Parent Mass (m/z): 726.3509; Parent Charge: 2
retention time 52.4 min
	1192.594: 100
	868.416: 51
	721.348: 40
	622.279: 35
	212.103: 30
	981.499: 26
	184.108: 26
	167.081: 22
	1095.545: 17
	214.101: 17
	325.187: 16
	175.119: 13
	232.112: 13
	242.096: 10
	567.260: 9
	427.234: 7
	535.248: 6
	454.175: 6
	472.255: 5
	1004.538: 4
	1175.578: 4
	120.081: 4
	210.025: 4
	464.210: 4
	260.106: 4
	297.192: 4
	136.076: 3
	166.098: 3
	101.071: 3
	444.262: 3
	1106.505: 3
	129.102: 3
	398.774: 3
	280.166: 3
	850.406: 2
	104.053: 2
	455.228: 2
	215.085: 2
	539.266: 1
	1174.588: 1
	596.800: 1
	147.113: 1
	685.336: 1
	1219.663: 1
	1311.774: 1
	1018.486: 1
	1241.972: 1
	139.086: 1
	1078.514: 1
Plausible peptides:
1) QMPNLFVSASSDR (99%)
Modified residues: none; Intensity explained: 83%; Protein match: Putative guanine nucleotide-binding protein beta 1, 4 (G protein beta1, 4) (G4VTR5); Protein positions: 227-239; Precursor neutral mass: 1450.687 Da; Order not shown by the fragments: Q1-M2, S10-D12
Ion assignments: 101.071 a1, 104.053 immonium M, 120.081 immonium F, 175.119 y1, 184.108 PN-CO internal, 212.103 PN internal, 232.112 a2, 242.096 b2-H2O, 260.106 b2, 325.187 PNL internal, 454.175 b4-NH3, 464.210 y4, 472.255 PNLF internal, 535.248 y5, 539.266 y10-H2O^2+, 567.260 b5-NH3, 596.800 y11^2+, 622.279 y6, 721.348 y7, 850.406 y8-H2O, 868.416 y8, 981.499 y9, 1078.514 y10-NH3, 1095.545 y10, 1174.588 y11-H2O, 1175.578 y11-NH3, 1192.594 y11

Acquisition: The sample material stems from Schistosoma mansoni. Conditions of this sample: material: esophageal fragment; time: adult, 45 days after mouse infection. The protein sample was treated with trypsin for digestion.